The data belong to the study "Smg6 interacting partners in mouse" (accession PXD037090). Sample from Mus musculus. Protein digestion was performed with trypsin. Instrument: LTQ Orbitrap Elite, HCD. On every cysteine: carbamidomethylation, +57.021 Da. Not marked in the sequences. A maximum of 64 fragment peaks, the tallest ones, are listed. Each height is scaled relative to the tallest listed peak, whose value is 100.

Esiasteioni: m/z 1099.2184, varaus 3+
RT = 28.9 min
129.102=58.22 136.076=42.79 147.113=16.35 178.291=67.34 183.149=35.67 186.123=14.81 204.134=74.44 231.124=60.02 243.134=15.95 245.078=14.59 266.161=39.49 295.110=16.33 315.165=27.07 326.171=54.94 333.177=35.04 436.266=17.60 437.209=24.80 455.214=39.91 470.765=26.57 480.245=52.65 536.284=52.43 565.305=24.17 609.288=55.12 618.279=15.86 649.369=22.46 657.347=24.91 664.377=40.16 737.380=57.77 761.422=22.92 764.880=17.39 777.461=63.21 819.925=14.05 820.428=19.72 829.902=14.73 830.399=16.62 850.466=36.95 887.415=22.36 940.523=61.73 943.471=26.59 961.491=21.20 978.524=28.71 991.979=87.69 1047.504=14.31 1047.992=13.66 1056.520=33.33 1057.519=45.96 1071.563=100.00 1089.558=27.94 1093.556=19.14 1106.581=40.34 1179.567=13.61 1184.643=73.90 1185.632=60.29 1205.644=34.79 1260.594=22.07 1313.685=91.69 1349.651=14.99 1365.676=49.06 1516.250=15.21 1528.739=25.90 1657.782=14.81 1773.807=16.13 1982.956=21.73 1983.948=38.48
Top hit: KHGLEVIYMIEPIDEYCVQQLKEFEGK (prob. 0.99)
PTMs: only the fixed ones; Elemental formula: C149H231N35O45S2; Precursor error: +0.9 ppm; Backbone bonds with an ion: 23 of 26; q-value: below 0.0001; Observed mass: 3294.633 Da; Order not shown by the fragments: G3-L4, P12-D14
Ions assigned:
mz,ion
1071.563,b9
1313.685,b11
991.979,y16^2
204.134,y2
1184.643,b10
777.461,b7
940.523,b8
129.102,y1-H2O
737.380,y6
609.288,y5
326.171,int PID
480.245,y4
536.284,b9^2
1365.676,y11
136.076,Imm-Y
1106.581,y9
664.377,b6
455.214,int EPID
266.161,b2
1983.948,y16 13C
850.466,y7
333.177,y3
1205.644,y10
1056.520,y26^3
978.524,y8
1089.558,y9-NH3
315.165,y3-H2O
470.765,b8^2
1528.739,y12
657.347,b11^2
565.305,b5
1982.956,y16
961.491,y8-NH3
820.428,b14^2 13C
436.266,b4
764.880,y12^2
147.113,y1
295.110,int YM
243.134,int LE
618.279,int PIDEY
186.123,y2-H2O
1657.782,y13
245.078,int DE
1047.504,y17-H2O^2
819.925,b14^2
1047.992,y17-NH3^2